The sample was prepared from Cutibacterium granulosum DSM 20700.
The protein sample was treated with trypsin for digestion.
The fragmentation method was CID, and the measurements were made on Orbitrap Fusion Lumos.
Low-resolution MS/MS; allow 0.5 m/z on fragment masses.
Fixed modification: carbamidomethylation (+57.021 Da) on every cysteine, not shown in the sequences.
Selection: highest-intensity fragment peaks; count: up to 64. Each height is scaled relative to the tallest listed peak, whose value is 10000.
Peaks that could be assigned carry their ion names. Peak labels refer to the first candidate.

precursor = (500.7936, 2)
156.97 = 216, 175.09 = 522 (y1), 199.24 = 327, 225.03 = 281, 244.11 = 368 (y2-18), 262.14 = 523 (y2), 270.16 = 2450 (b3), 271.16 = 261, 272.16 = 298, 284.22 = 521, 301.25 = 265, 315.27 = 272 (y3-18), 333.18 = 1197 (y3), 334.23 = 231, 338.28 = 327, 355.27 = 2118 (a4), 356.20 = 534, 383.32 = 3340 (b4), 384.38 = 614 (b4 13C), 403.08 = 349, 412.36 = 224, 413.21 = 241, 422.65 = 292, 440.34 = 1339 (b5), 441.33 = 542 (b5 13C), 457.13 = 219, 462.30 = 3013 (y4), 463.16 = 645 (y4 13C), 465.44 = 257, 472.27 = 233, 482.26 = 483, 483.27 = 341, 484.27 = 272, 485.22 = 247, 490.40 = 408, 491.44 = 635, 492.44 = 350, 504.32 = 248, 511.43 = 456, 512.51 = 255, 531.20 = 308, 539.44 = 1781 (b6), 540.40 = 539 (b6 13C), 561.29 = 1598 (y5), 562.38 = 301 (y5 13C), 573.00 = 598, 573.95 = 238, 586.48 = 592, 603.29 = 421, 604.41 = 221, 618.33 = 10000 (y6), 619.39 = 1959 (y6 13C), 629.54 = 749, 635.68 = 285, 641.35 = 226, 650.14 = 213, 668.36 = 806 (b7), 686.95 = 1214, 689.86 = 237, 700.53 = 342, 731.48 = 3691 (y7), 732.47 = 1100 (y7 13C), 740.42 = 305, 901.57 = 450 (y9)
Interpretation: VGILGVEASR, confident, 99%
Elemental formula: C43H77N13O14
Precursor mass error: +1.4 ppm
Bonds covered: 8 of 9
Residues whose order the peaks leave open: G2-I3